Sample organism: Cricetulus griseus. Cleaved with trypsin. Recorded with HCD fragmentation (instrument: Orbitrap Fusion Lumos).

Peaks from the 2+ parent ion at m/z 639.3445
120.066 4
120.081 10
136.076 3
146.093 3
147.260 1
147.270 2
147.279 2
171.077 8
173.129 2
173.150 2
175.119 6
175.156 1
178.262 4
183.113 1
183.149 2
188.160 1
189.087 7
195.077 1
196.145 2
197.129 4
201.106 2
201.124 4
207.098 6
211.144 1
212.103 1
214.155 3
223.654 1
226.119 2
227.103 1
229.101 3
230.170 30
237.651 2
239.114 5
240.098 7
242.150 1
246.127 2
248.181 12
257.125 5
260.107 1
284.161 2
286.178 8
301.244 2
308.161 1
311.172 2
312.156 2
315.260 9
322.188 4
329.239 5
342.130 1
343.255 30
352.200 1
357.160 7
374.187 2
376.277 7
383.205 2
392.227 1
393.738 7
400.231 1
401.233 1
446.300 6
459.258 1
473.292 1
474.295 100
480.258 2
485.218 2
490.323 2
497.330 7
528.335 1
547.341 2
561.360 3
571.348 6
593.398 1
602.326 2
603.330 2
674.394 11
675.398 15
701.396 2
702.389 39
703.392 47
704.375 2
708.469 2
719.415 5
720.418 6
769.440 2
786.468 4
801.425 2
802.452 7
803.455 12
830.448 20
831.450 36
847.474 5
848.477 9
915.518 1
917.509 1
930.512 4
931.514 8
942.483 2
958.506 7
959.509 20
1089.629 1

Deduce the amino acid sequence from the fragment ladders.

Precursor record: m/z 639.3445 | charge 2+ | neutral mass 1276.674 Da.

Beginning at a proton (1.007), read the b ions from the N-terminus:
b1 343.255: +342.248 = L/I with the terminal +229.16
b2 474.295: +131.040 = M
b3 571.348: +97.053 = P
b4 702.389: +131.041 = M
b5 830.448: +128.059 = Q
b6 958.506: +128.058 = Q
Final b -> MH+ less water: 301.17 = a stretch of undetermined residues

That gives (tmt)-LMPMQQ{301.17}; these steps do not settle the rest. Leu and Ile weigh the same, so both are written L.

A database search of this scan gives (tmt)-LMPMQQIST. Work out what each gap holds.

The gap of 301.17 is IST, calculated 301.164.
Whole peptide: calculated 1276.672 Da, measured 1276.674.

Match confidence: secure
Peak identities: y1 at 120.066, y2-H2O at 189.087, y2 at 207.098, intact tag at 230.170, a1 at 315.260, b1 at 343.255, internal PMQ at 357.160, a2 at 446.300, b2 at 474.295, internal PMQQ at 485.218, b3 at 571.348, a4 at 674.394, b4 at 702.389, a5 at 802.452, b5 at 830.448, a6 at 930.512, b6 at 958.506
Probably co-isolated: (tmt)-VPAPLETFQVTTPQR (3+), giving y1 at 175.119, y3 at 400.231, b3 at 497.330, y5 at 602.326, y6 at 701.396